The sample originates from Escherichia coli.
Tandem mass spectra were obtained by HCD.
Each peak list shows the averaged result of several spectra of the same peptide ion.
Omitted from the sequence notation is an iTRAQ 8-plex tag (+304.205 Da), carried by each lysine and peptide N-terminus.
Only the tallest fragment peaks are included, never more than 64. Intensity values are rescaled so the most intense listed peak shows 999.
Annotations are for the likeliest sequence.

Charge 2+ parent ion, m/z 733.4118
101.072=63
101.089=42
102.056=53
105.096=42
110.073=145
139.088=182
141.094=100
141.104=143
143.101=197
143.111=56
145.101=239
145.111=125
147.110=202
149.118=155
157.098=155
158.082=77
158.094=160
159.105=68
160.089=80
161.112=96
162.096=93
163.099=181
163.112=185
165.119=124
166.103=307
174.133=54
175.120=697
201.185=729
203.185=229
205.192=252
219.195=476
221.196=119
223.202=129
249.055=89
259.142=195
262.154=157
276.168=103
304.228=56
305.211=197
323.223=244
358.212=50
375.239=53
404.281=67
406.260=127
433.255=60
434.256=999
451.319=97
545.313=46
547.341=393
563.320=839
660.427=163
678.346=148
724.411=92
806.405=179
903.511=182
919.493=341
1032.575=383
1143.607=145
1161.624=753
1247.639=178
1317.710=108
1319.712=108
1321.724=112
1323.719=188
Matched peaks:
| m/z | ion |
|---|---|
| 175.120 | y1 |
| 276.168 | y2 |
| 375.239 | y3 |
| 563.320 | y5 |
| 678.346 | y6 |
| 806.405 | y7 |
| 919.493 | y8 |
| 1032.575 | y9 |
| 434.256 | b1 |
| 547.341 | b2 |
| 660.427 | b3 |
| 903.511 | b5 |
| 158.094 | y1-17 |
| 259.142 | y2-17 |
| 358.212 | y3-17 |
| 545.313 | y5-18 |
| 406.260 | a1 |
| 724.411 | prec-18(2+) |
| 101.072 | imm(Q) |
| 102.056 | imm(E) |
| 305.211 | whole tag |
First choice: EILQDSTVTR
Confidence: near certain, 99%
Next best: none found
Mods: only the fixed ones; Elemental formula: C55[13C]7H108N17[15N]O22; Calculated monoisotopic mass: 1464.8091 Da; Intensity explained: 43%; Source protein: Chaperone protein HtpG (htpG, P0A6Z3); Position in protein: 337-346; Taxon: Escherichia coli